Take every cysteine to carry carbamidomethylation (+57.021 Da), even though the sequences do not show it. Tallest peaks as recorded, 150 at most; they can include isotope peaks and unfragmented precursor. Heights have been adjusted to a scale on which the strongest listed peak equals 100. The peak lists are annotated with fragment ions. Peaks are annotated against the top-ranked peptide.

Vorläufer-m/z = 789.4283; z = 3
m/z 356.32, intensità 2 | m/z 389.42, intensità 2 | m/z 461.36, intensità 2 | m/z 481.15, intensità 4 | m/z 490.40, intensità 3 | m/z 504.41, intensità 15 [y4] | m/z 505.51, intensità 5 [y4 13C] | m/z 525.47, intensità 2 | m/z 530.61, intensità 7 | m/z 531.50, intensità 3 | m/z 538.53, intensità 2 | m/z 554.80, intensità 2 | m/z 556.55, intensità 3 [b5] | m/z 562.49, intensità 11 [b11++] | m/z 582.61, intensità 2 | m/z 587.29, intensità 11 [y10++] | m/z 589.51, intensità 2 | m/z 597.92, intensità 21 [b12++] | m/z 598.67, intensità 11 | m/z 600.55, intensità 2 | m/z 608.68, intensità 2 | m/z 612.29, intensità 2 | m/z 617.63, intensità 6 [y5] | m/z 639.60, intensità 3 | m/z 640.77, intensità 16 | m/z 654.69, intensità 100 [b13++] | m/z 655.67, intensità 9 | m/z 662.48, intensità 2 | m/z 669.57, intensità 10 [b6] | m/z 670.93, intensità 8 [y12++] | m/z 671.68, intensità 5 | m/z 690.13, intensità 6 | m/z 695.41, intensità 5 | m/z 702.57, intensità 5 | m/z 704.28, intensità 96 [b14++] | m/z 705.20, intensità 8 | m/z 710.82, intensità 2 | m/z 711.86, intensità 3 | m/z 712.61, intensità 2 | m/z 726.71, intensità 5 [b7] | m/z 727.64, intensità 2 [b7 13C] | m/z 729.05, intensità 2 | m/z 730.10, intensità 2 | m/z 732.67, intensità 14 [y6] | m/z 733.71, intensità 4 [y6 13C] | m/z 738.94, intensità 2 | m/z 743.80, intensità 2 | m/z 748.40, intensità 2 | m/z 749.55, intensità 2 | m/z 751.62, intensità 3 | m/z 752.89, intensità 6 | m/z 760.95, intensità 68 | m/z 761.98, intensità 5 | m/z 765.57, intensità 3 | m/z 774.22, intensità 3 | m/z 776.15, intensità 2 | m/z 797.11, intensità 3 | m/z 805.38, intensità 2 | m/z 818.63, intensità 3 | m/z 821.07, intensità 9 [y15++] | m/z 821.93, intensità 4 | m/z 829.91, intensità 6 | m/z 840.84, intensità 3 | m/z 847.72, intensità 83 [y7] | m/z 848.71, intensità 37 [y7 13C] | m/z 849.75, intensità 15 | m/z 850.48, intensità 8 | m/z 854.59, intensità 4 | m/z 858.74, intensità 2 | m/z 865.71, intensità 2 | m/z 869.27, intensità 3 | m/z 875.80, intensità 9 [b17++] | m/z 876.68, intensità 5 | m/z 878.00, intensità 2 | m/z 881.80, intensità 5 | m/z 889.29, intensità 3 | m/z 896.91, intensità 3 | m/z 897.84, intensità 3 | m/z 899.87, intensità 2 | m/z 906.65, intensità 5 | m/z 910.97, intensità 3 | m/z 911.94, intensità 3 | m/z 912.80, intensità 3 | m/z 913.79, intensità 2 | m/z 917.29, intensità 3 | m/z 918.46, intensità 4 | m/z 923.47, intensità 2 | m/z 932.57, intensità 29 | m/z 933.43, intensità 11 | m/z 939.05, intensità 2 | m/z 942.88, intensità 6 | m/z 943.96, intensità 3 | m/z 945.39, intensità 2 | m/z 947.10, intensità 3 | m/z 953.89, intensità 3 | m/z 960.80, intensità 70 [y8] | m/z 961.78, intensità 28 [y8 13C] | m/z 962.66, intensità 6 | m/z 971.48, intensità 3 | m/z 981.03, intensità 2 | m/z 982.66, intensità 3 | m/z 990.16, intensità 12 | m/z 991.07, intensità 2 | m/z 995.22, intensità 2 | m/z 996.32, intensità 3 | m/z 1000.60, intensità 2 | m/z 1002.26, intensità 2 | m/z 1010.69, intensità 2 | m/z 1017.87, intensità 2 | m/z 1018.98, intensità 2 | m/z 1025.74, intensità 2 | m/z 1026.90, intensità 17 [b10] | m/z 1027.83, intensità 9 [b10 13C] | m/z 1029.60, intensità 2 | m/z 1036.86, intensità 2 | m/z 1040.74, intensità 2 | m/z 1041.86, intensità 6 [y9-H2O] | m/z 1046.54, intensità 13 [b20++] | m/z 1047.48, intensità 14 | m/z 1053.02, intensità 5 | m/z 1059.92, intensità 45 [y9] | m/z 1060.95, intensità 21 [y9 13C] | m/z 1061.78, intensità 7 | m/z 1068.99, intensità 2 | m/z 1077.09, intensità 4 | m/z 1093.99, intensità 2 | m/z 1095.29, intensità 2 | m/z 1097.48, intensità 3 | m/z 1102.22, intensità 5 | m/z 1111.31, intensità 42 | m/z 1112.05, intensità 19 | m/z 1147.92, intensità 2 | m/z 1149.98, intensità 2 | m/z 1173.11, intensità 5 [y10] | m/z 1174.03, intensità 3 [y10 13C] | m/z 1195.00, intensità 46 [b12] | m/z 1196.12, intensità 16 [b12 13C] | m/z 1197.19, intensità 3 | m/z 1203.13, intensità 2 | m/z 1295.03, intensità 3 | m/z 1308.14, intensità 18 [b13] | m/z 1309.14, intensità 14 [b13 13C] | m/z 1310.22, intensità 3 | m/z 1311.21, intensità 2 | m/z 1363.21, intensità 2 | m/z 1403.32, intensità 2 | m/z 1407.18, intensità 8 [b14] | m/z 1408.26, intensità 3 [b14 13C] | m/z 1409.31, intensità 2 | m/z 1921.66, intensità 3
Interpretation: DVVLELGGKDPAIVLDDLDLEK
Confidence: 99%
Formula: C105H176N24O37; Calculated mass: 2365.2628 Da; Mass error: +0.1 ppm; Intensity explained: 58%; Bond coverage: 13 of 21; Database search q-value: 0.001; Source protein: NADP-dependent glyceraldehyde-3-phosphate dehydrogenase (gapN, A0AAE2EJ73); Position in protein: 243-264; Stretches of unproven order: D1-E5, G8-D10, D19-L20, E21-K22

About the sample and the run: Species in the dataset: Mycoplasmoides genitalium G37 and Mycoplasma mycoides subsp. capri str. GM12. Stationary-phase cells grown in SP4 with maltose, PBS-washed, osmotically lysed, membranes pelleted at 36,000 x g; Rapigest, reduction/alkylation, trypsin/Lys-C digest, C18 cleanup; nanoLC C18 on Orbitrap Velos Pro, top-18 CID DDA. Conditions of this sample: strain: JCVI-Syn3A; material: membrane-enriched cell fraction; genotype: synthetic minimal genome; medium: SP4 medium with 3 mg/mL maltose; time: stationary phase; extract: trypsin/Lys-C digest, C18 cleanup. The proteins were cleaved with trypsin. Measurements were performed with LTQ Orbitrap Velos Pro as the instrument. Fragment tolerance: 0.5 m/z.